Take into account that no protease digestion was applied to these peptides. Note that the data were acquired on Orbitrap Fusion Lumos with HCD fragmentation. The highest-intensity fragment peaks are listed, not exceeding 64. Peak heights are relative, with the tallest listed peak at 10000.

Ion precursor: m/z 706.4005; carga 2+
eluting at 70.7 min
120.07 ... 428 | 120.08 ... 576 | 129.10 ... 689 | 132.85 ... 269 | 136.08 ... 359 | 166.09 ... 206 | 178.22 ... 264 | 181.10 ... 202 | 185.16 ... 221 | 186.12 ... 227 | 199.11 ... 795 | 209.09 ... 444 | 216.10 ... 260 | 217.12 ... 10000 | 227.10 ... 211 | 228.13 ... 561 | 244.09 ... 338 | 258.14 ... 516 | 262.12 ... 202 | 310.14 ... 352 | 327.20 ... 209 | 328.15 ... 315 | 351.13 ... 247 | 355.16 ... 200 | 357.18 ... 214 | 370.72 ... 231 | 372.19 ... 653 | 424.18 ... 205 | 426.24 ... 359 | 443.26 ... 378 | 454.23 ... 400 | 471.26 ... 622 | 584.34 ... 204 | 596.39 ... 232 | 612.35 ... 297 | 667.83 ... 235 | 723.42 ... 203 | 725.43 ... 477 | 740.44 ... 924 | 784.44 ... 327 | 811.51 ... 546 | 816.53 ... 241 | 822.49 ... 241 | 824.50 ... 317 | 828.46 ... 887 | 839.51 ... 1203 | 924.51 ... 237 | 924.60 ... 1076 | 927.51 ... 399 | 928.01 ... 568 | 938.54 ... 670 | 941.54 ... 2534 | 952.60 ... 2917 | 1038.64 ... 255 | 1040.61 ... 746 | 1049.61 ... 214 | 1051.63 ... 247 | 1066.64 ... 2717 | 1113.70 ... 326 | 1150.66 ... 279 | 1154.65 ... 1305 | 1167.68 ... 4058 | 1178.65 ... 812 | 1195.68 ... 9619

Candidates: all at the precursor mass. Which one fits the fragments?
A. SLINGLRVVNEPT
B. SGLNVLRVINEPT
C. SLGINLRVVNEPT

Best fit: B

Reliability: very strong
Assigned peaks:
120.07	y1
217.12	y2
828.46	y7
941.54	y8
1040.61	y9
1154.65	y10
258.14	b3
372.19	b4
471.26	b5
584.34	b6
740.44	b7
370.72	b7^2
839.51	b8
952.60	b9
1066.64	b10
1195.68	b11
199.11	y2-18
328.15	y3-18
924.51	y8-17
355.16	b4-17
454.23	b5-17
723.42	b7-17
822.49	b8-17
1049.61	b10-17
1178.65	b11-17
443.26	a5
811.51	a8
924.60	a9
1038.64	a10
1167.68	a11
209.09	int(EP-18)
216.10	int(NE-28)
227.10	int(EP)
228.13	int(LN)
244.09	int(NE)
327.20	int(LNV)
357.18	int(INE)